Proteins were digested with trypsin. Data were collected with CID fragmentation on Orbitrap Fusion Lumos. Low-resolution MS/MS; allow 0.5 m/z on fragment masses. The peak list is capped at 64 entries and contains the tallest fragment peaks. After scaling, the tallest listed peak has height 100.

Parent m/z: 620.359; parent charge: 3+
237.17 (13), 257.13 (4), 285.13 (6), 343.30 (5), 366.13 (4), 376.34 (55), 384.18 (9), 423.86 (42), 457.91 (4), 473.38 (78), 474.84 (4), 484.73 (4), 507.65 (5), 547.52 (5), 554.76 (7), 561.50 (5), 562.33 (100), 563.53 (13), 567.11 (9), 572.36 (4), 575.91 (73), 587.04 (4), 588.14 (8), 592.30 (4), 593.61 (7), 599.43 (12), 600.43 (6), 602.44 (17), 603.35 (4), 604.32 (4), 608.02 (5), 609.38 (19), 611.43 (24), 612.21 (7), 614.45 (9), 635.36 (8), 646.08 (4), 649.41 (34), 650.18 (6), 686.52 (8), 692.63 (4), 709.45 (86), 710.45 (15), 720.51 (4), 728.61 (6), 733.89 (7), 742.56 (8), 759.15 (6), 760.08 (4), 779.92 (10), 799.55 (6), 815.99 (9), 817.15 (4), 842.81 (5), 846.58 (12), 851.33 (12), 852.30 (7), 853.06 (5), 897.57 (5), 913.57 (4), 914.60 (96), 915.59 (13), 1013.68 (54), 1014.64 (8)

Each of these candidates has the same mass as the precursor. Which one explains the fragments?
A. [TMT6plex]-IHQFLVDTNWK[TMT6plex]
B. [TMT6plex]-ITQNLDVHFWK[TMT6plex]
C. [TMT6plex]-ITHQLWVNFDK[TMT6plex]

B. Totals of matched b and y ions: 9 for A, 17 for B and 9 for C.

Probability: 99%
Matched peaks:
y2: 562.33
b6: 914.60
y3: 709.45
y5^2+: 473.38
b8^2+: 575.91
y1: 376.34
b7: 1013.68
y4^2+: 423.86
b9^2+: 649.41
y3 isotope: 710.45
y2 isotope: 563.53
b6 isotope: 915.59
y4: 846.58
prec-H2O^3+: 614.45
b8-H2O^2+: 567.11
b4: 686.52
b7 isotope: 1014.64
b10^2+: 742.56
y10^2+: 759.15
b5: 799.55
b1: 343.30
b6-NH3: 897.57
b6^2+: 457.91
b3: 572.36